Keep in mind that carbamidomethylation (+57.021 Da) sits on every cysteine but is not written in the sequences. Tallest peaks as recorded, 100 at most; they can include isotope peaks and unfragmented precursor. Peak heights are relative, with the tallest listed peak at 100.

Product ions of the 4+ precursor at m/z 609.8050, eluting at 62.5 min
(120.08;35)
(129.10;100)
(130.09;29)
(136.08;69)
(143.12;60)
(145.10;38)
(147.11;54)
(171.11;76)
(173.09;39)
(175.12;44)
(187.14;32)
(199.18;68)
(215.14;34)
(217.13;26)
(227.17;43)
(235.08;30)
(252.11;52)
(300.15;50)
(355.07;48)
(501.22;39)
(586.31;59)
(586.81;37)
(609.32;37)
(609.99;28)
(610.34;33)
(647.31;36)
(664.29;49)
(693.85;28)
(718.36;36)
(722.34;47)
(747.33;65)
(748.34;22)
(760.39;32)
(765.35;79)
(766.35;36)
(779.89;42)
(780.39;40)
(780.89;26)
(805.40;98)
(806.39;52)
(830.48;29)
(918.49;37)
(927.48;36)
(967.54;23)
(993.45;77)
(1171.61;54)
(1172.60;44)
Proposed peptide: KDAGEYTITATNPFGTKEEHVK 0.90
Chemical formula: C107H166N28O37; Calculated monoisotopic mass: 2435.1969 Da; Explained intensity: 41%; Cleavages seen: 8 of 21
Assigned peaks: 120.08 -> imm(F); 129.10 -> y1-H2O; 130.09 -> y1-NH3; 136.08 -> imm(Y); 147.11 -> y1; 501.22 -> b5; 586.31 -> y10++; 586.81 -> y10++ isotope; 664.29 -> b6; 693.85 -> y12++; 747.33 -> b7-H2O; 748.34 -> b7-H2O isotope; 765.35 -> b7; 766.35 -> b7 isotope; 779.89 -> y14++; 780.39 -> y14++ isotope; 927.48 -> y8; 1171.61 -> y10

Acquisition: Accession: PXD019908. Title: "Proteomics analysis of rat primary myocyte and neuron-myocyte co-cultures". Origin (species): Rattus norvegicus. The peptides result from digestion with trypsin. The measurements were made on Q Exactive.